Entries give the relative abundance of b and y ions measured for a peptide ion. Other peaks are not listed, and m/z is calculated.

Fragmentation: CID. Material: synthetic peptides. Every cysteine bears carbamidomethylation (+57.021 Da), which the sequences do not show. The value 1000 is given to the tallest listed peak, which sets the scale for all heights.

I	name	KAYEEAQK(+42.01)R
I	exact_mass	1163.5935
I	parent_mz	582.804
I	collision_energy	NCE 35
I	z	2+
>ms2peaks
(175.119;160) "y1"
(200.139;80) "b2"
(246.626;60) "b4^2"
(272.664;10) "y4^2"
(311.148;50) "b5^2"
(345.224;270) "y2"
(346.666;100) "b6^2"
(363.203;80) "b3"
(401.706;30) "y6^2"
(473.283;280) "y3"
(483.238;110) "y7^2"
(492.245;200) "b4"
(518.757;120) "y8^2"
(544.320;580) "y4"
(621.288;120) "b5"
(673.363;600) "y5"
(692.325;100) "b6"
(802.405;520) "y6"
(820.384;200) "b7"
(965.469;890) "y7"
(990.489;480) "b8"
(1036.506;1000) "y8"
$$$$

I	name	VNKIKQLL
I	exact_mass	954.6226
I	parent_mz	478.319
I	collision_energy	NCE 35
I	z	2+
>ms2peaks
(214.119;237) "b2"
(245.186;203) "y2"
(292.200;17) "b5^2"
(307.715;34) "y5^2"
(342.214;169) "b3"
(356.229;169) "b6^2"
(371.763;339) "y6^2"
(373.245;153) "y3"
(412.771;1000) "b7^2"
(428.784;780) "y7^2"
(455.298;695) "b4"
(501.340;441) "y4"
(583.393;102) "b5"
(614.424;780) "y5"
(711.451;237) "b6"
(742.519;576) "y6"
(824.535;153) "b7"
(856.561;68) "y7"
$$$$

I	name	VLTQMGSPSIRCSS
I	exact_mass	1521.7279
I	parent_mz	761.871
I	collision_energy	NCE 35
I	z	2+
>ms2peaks
(314.207;40) "b3"
(353.113;40) "y3"
(403.695;20) "y7^2"
(442.266;60) "b4"
(509.214;520) "y4"
(541.242;10) "y10^2"
(573.307;250) "b5"
(585.819;50) "b11^2"
(605.271;60) "y11^2"
(622.298;110) "y5"
(630.328;120) "b6"
(655.795;710) "y12^2"
(665.834;110) "b12^2"
(709.330;340) "y6"
(712.337;100) "y13^2"
(717.360;360) "b7"
(806.383;1000) "y7"
(893.415;280) "y8"
(901.445;30) "b9"
(950.436;810) "y9"
(1014.529;170) "b10"
(1081.476;350) "y10"
(1170.630;120) "b11"
(1209.535;30) "y11"
(1310.583;100) "y12"
$$$$

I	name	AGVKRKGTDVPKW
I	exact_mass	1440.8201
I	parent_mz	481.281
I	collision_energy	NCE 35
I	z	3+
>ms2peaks
(205.097;152) "y1"
(320.716;43) "b6^2"
(333.192;22) "y2"
(399.751;43) "b8^2"
(430.245;65) "y3"
(457.264;217) "b9^2"
(465.756;65) "y8^2"
(506.799;217) "b10^2"
(529.313;65) "y4"
(555.325;109) "b11^2"
(607.854;109) "y10^2"
(619.372;1000) "b12^2"
(640.425;22) "b6"
(657.388;22) "y11^2"
(685.899;22) "y12^2"
(913.521;65) "b9"
(1012.590;174) "b10"
$$$$

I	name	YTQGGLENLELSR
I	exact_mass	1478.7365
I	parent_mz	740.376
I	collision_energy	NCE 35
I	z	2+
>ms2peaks
(262.151;120) "y2"
(265.118;20) "b2"
(375.235;310) "y3"
(393.177;20) "b3"
(430.727;10) "y7^2"
(450.198;60) "b4"
(504.278;300) "y4"
(507.220;30) "b5"
(608.320;740) "y11^2"
(617.362;130) "y5"
(620.304;80) "b6"
(658.844;160) "y12^2"
(731.405;1000) "y6"
(749.346;20) "b7"
(860.447;470) "y7"
(863.389;40) "b8"
(973.531;160) "y8"
(976.473;80) "b9"
(1030.553;270) "y9"
(1087.574;730) "y10"
(1105.516;100) "b10"
(1215.633;130) "y11"
(1218.600;70) "b11"
(1305.632;40) "b12"
$$$$

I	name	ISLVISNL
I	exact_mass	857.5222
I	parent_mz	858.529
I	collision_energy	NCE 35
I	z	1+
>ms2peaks
(246.145;10) "y2"
(314.207;20) "b3"
(333.177;20) "y3"
(413.276;220) "b4"
(446.261;190) "y4"
(526.360;340) "b5"
(545.329;90) "y5"
(613.392;290) "b6"
(658.413;110) "y6"
(727.435;1000) "b7"
(745.445;860) "y7"
$$$$

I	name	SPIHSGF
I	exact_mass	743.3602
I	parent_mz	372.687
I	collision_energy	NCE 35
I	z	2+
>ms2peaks
(166.086;340) "y1"
(185.092;150) "b2"
(223.108;70) "y2"
(224.103;20) "y4^2"
(280.645;20) "y5^2"
(290.148;60) "b6^2"
(298.176;60) "b3"
(310.140;130) "y3"
(329.171;1000) "y6^2"
(435.235;170) "b4"
(447.199;140) "y4"
(522.267;50) "b5"
(560.283;570) "y5"
(579.289;290) "b6"
(657.336;100) "y6"
$$$$

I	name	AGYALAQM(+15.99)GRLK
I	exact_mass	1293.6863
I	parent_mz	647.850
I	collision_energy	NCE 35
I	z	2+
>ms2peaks
(292.129;250) "b3"
(363.166;250) "b4"
(416.298;125) "y3"
(466.771;250) "y8^2"
(473.319;375) "y4"
(476.250;375) "b5"
(502.289;375) "y9^2"
(518.256;125) "b10^2"
(547.287;250) "b6"
(574.798;125) "b11^2"
(583.821;1000) "y10^2"
(612.332;250) "y11^2"
(620.355;500) "y5"
(748.413;500) "y6"
(819.451;1000) "y7"
(932.535;375) "y8"
(1035.504;250) "b10"
(1148.588;250) "b11"
$$$$

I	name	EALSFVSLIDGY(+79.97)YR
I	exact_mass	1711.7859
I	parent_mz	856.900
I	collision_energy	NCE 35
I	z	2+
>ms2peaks
(314.171;20) "b3"
(338.182;110) "y2"
(401.203;20) "b4"
(490.218;20) "y7^2"
(548.271;40) "b5"
(581.212;90) "y3"
(583.268;30) "y9^2"
(638.233;560) "y4"
(647.340;240) "b6"
(656.802;40) "y10^2"
(700.318;90) "y11^2"
(734.372;120) "b7"
(753.260;900) "y5"
(756.860;130) "y12^2"
(792.379;70) "y13^2"
(847.456;390) "b8"
(866.344;650) "y6"
(960.540;230) "b9"
(979.428;260) "y7"
(1066.460;1000) "y8"
(1075.567;220) "b10"
(1132.589;30) "b11"
(1165.529;330) "y9"
(1312.597;100) "y10"
(1375.618;80) "b12"
(1399.629;130) "y11"
(1538.681;20) "b13"
$$$$

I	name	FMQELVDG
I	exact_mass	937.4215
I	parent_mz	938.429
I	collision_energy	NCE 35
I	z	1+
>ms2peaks
(407.175;60) "b3"
(532.261;10) "y5"
(536.217;90) "b4"
(649.301;390) "b5"
(660.320;40) "y6"
(748.370;1000) "b6"
(863.397;450) "b7"
$$$$

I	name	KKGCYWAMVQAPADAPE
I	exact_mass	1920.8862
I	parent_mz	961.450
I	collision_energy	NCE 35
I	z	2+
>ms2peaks
(316.150;40) "y3"
(474.249;40) "b4"
(599.267;230) "y6"
(626.802;20) "b10^2"
(637.313;40) "b5"
(662.320;40) "b11^2"
(670.304;110) "y7"
(710.847;40) "b12^2"
(746.365;80) "b13^2"
(798.363;100) "y8"
(803.879;620) "b14^2"
(823.392;200) "b6"
(839.397;1000) "b15^2"
(887.924;880) "b16^2"
(894.429;140) "b7"
(897.403;120) "y16^2"
(897.431;290) "y9"
(1025.470;200) "b8"
(1028.472;40) "y10"
(1099.509;30) "y11"
(1124.538;290) "b9"
(1252.597;280) "b10"
(1285.588;20) "y12"
(1323.634;520) "b11"
(1420.686;30) "b12"
(1448.651;30) "y13"
(1491.724;30) "b13"
(1606.750;130) "b14"
(1608.682;20) "y14"
(1665.704;40) "y15"
(1677.788;170) "b15"
$$$$

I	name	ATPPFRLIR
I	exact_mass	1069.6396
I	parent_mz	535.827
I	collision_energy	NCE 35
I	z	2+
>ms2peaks
(173.092;10) "b2"
(175.119;130) "y1"
(401.287;50) "y3"
(449.785;1000) "y7^2"
(500.309;50) "y8^2"
(514.266;930) "b5"
(670.367;10) "b6"
(783.451;10) "b7"
(801.509;50) "y6"
(896.535;230) "b8"
(898.562;50) "y7"
$$$$

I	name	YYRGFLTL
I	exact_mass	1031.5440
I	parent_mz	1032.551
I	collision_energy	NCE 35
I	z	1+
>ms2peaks
(327.134;90) "b2"
(483.235;1000) "b3"
(540.257;160) "b4"
(550.324;10) "y5"
(687.325;270) "b5"
(706.425;270) "y6"
(800.409;610) "b6"
(869.488;200) "y7"
(901.457;860) "b7"
$$$$